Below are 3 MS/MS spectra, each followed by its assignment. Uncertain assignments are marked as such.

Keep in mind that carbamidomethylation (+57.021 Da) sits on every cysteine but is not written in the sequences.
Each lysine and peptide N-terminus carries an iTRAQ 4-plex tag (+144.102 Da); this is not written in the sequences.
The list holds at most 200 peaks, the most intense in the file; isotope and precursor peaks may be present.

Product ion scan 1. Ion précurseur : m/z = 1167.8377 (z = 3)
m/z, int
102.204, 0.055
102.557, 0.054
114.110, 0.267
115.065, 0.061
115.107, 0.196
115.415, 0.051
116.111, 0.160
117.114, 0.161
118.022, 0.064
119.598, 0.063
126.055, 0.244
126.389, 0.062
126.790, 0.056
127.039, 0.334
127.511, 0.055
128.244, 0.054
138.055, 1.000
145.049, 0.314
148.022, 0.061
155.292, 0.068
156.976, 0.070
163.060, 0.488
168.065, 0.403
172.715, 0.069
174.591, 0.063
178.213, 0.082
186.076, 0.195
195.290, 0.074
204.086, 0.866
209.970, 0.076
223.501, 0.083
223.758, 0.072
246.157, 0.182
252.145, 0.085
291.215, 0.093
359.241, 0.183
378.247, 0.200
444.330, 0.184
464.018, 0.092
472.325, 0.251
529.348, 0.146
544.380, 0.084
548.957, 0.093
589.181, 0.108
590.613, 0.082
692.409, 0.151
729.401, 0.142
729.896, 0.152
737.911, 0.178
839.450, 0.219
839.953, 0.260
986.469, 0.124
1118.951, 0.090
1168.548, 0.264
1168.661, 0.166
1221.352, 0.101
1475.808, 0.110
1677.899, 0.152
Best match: TLLGYYN[Glycan:HexNAc2Hex10]QSK 90%
Mods: an N-glycan of composition HexNAc2Hex10 on N7; Monoisotopic mass: 3500.4941 Da
Peak annotations: 291.215 y(1) +K; 378.247 y(2) +S; 246.157 b(1) +T; 359.241 b(2) +L; 472.325 b(3) +L; 529.348 b(4) +G; 692.409 b(5) +Y; 986.469 y(7)-NH3; 444.330 a(3); 138.055 HexNAc fragment oxonium; 168.065 HexNAc-2H2O oxonium; 186.076 HexNAc-H2O oxonium; 204.086 HexNAc oxonium; 737.911 Y0++; 839.450 Y1++; 1677.899 Y1; 114.110 tag reporter; 115.107 tag reporter; 116.111 tag reporter; 117.114 tag reporter; 839.953 Y1++ 13C

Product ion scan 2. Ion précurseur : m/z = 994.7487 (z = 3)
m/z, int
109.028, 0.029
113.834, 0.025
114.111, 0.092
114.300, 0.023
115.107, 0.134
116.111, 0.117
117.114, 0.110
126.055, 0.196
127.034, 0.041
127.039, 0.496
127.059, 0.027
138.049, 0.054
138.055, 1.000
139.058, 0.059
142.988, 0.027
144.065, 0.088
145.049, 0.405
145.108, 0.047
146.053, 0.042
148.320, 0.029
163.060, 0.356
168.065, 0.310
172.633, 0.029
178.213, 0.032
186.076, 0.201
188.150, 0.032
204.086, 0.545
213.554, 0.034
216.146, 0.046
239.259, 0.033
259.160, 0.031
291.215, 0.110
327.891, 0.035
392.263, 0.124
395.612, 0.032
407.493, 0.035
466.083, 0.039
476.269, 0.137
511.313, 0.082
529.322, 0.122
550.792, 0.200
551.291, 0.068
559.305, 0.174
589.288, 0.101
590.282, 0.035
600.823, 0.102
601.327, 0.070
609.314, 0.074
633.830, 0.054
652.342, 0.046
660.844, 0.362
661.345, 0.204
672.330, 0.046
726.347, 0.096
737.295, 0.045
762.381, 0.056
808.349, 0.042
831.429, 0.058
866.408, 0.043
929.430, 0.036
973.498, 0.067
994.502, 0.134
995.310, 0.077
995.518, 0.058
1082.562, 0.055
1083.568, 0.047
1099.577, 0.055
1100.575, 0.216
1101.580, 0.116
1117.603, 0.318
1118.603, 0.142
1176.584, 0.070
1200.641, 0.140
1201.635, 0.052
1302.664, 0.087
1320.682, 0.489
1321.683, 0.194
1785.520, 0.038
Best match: AAGMN[Glycan:HexNAc2Hex9]HTK 90%
Mods: an N-glycan of composition HexNAc2Hex9 on N5; Monoisotopic mass: 2981.2295 Da; Protein: Protein sel-1 homolog 1 (Sel1l, Q9Z2G6); Position in protein: 209-216
Peak annotations: 291.215 y(1) +K; 392.263 y(2) +T; 529.322 y(3) +H; 831.429 y(6) +GMN; 216.146 b(1) +A; 589.288 b(5); 726.347 b(6) +H; 511.313 y(3)-H2O; 188.150 a(1); 138.055 HexNAc fragment oxonium; 144.065 HexNAc fragment oxonium; 168.065 HexNAc-2H2O oxonium; 186.076 HexNAc-H2O oxonium; 204.086 HexNAc oxonium; 559.305 Y0++; 660.844 Y1++; 762.381 Y2++; 1117.603 Y0; 1320.682 Y1; 145.108 intact tag; 114.111 tag reporter; 115.107 tag reporter; 116.111 tag reporter; 117.114 tag reporter; 139.058 HexNAc fragment oxonium 13C; 661.345 Y1++ 13C; 1118.603 Y0 13C; 1321.683 Y1 13C

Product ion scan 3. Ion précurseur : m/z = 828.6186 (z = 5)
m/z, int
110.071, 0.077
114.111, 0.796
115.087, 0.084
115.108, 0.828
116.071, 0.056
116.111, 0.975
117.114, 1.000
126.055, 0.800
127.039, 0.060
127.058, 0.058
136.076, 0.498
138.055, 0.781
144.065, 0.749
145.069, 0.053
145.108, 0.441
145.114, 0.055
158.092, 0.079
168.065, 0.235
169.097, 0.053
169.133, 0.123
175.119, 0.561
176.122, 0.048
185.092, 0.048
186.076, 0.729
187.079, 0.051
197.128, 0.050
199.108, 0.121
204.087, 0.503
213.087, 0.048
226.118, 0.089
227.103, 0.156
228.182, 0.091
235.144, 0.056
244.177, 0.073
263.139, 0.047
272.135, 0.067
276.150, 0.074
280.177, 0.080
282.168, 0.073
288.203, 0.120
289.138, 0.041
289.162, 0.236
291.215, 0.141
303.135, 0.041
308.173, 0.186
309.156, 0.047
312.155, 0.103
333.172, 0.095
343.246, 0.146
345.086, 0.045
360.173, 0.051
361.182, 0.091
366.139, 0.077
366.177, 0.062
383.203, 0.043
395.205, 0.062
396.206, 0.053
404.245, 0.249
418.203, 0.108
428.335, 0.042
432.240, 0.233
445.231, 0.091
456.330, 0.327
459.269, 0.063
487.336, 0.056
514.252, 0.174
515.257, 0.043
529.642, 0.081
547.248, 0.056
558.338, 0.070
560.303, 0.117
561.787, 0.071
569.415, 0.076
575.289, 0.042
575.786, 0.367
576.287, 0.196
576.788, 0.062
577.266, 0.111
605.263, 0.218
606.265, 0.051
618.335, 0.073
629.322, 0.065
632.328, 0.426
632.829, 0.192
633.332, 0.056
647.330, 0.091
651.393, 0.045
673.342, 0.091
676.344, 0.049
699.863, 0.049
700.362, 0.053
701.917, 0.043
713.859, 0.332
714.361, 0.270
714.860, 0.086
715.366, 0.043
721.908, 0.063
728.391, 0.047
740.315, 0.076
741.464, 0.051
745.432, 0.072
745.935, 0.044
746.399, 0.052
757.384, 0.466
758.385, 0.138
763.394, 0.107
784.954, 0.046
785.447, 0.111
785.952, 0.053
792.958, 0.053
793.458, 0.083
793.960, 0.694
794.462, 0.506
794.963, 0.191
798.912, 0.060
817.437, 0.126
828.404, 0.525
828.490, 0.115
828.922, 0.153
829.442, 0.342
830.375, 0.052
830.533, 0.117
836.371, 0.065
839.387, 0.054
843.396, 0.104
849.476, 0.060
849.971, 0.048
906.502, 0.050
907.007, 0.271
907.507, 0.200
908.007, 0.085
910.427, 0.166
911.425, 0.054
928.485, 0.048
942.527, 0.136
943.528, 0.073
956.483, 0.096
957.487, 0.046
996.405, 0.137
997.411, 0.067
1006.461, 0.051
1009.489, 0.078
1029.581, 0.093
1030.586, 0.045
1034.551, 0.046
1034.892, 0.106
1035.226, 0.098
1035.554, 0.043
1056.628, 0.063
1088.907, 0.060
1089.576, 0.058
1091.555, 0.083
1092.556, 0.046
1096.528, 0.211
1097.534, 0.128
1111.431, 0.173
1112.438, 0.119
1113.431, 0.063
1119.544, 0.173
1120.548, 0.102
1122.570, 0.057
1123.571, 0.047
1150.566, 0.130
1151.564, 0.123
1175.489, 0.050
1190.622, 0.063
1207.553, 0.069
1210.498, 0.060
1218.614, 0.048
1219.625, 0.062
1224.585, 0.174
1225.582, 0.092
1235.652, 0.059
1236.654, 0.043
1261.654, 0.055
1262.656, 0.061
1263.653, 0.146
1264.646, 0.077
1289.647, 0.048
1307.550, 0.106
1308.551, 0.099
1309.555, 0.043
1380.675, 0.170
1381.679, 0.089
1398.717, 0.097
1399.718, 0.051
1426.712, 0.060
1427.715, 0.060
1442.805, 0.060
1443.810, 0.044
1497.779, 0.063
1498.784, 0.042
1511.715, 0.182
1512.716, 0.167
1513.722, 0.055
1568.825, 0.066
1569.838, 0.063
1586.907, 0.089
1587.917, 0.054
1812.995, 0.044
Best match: unknown

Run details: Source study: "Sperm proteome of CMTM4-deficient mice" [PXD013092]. The sample was prepared from Mus musculus. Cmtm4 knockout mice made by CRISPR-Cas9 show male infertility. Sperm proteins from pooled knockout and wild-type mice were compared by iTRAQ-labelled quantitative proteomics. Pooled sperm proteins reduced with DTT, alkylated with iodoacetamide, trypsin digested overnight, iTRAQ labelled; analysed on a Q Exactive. The digesting enzyme was trypsin. The data come from Q Exactive.